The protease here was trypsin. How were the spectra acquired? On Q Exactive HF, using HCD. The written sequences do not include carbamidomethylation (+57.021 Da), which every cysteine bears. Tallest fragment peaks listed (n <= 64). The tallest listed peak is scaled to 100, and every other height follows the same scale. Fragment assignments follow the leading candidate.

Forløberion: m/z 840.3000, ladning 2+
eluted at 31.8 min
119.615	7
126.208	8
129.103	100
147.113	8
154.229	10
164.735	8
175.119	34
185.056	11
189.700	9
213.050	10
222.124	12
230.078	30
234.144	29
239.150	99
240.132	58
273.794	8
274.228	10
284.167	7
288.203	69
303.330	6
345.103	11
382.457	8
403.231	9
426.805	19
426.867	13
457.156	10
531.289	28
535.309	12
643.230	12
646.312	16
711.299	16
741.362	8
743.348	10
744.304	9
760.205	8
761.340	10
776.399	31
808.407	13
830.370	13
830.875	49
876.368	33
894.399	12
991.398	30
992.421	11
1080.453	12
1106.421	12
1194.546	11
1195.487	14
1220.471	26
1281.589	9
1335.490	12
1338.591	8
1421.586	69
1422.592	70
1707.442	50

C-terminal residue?
Arginine (R).

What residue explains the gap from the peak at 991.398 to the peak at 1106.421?
The residue matching the gap of 115.023 is aspartate (D), residue mass 115.027.

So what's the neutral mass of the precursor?
1678.585 Da, found by subtracting 1.00728 from the m/z and multiplying the difference by 2.

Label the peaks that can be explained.
- y(1) +R, 175.12
- y(2) +I, 288.20
- y(3) +D, 403.23
- y(4) +Q, 531.29
- y(5) +D, 646.31
- y(6) +D, 761.34
- y(7) +D, 876.37
- y(8) +D, 991.40
- y(9) +D, 1106.42
- y(10) +N, 1220.47
- y(11) +D, 1335.49
- b(2) +DN, 230.08
- b(3) +D, 345.10
- b(2)-NH3, 213.05

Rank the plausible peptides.
DNDDNDDDDDQDIR
Reliability: 0.99
Competing matches: n/a

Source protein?
Fat-body protein 1 (Fbp1, Q04691), residues 361 to 374.

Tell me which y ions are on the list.
y1, y2, y3, y4, y5, y6, y7, y8, y9, y10 and y11.

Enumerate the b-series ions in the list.
b2 and b3.